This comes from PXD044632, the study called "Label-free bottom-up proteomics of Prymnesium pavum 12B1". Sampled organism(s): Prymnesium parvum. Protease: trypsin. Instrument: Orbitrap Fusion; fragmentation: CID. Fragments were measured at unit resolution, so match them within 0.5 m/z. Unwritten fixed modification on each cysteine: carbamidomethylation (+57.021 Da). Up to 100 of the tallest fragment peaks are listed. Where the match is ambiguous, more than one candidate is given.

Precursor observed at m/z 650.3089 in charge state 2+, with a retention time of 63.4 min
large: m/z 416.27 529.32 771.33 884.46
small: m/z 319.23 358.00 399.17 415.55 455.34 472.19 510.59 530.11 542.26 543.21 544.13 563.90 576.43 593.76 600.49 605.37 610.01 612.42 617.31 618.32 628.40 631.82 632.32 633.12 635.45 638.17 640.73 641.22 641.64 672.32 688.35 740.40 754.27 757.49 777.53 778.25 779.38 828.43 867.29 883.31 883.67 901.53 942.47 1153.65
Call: (ac)-ADENAEVLPGSR
Est. probability: 99%
Next best: none
Theoretical neutral mass: 1298.6103 Da
Backbone bonds with an ion: 5 of 11
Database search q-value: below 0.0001
Precursor neutral mass: 1298.603 Da
Order not shown by the fragments: A1-N4, P9-R12
Ions assigned:
mz,ion
416.27,y4
529.32,y5
628.40,y6
757.49,y7
828.43,y8
472.19,b4
543.21,b5
672.32,b6
771.33,b7
884.46,b8
641.22,precursor-H2O(2+)
544.13,b5+i